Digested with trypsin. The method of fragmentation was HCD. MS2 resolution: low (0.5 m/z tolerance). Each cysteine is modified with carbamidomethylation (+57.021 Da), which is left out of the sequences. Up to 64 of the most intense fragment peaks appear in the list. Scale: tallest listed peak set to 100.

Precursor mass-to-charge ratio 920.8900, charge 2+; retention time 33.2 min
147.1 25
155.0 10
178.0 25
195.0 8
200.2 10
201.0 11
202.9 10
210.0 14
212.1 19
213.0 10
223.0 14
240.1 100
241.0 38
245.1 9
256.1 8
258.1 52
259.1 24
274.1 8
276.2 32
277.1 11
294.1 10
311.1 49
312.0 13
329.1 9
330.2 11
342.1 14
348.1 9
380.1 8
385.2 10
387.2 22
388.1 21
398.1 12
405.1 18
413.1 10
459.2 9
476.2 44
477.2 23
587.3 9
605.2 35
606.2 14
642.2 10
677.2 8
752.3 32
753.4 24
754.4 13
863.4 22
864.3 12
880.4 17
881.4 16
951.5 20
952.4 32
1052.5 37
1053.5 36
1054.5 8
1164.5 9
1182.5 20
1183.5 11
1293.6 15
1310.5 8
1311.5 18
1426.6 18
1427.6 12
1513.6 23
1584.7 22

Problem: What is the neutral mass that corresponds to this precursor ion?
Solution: 1839.765 Da, found by subtracting 1.00728 from the m/z and multiplying the difference by 2.

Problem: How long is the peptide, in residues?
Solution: 16 amino acid residues.

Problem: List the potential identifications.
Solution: EQASDEETAQFEAEEK
Confidence in the match: 99%

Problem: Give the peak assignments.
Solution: 240.1 b2-H2O+, 258.1 b2+, 311.1 b3-H2O+, 476.2 y4+, 1052.5 y9+, 605.2 y5+, 752.3 y6+, 276.2 y2+, 147.1 y1+, 387.2 y3-H2O+, 863.4 y7-NH3+, 951.5 y8+, 405.1 y3+, 880.4 y7+, 606.2 y5+ iso1, 864.3 y7-NH3+ iso1, 398.1 b4-H2O+, 642.2 b6-H2O+, 459.2 y4-NH3+, 1164.5 y10-NH3+, 587.3 y5-H2O+, 329.1 b3+, 1310.5 y11+

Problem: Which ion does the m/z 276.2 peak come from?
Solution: It is y2+ at m/z 276.2: the last 2 residues (EK), charge 1+.

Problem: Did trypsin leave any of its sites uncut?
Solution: No.

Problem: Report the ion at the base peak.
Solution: The signal at m/z 240.1 corresponds to b2-H2O+, namely the first 2 residues (EQ), charge 1+ after loss of water.